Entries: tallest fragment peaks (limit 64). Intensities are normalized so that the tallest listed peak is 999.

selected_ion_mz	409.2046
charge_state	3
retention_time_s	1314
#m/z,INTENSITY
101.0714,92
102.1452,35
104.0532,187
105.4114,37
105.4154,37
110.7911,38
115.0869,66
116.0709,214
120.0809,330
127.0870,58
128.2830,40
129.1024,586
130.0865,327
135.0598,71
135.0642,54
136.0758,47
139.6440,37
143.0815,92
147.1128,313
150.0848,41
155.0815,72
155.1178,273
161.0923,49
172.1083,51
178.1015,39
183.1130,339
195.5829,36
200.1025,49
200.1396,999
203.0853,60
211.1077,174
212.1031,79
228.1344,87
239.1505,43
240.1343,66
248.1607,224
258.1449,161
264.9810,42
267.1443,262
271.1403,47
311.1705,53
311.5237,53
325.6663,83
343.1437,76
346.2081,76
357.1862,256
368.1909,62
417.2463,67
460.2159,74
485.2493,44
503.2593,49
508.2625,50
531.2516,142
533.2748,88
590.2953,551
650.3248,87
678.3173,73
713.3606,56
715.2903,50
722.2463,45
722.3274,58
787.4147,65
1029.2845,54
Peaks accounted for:
Imm-Q 101.0714
Imm-M 104.0532
Imm-F 120.0809
y1-H2O 129.1024
y1-NH3 130.0865
y1 147.1128
a2 161.0923
y2-NH3 258.1449
internal-AAQ 271.1403
y3 346.2081
y4 417.2463
b4 460.2159
a5 503.2593
b5 531.2516
a6 650.3248
b6 678.3173
Peptide: STDRAFMAAQK (99%)
PTMs: none | Chemical formula: C51H84N16O17S | Calculated monoisotopic mass: 1224.5921 Da | Error: -0.1 ppm | Backbone bonds with an ion: 6 of 10 | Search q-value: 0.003 | Protein match: Epithelial splicing regulatory protein 1 (Esrp1, Q3US41) | Observed mass: 1224.592 Da | Residues the ladder does not order: S1-R4, A9-Q10

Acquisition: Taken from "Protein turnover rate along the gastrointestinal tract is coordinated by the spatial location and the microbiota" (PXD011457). Derived from Mus musculus. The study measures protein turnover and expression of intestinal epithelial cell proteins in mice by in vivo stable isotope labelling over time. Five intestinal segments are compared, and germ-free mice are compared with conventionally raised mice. Experimental condition: fraction: SAX fraction pH 11. enzyme=trypsin. MS/MS fragmentation: HCD.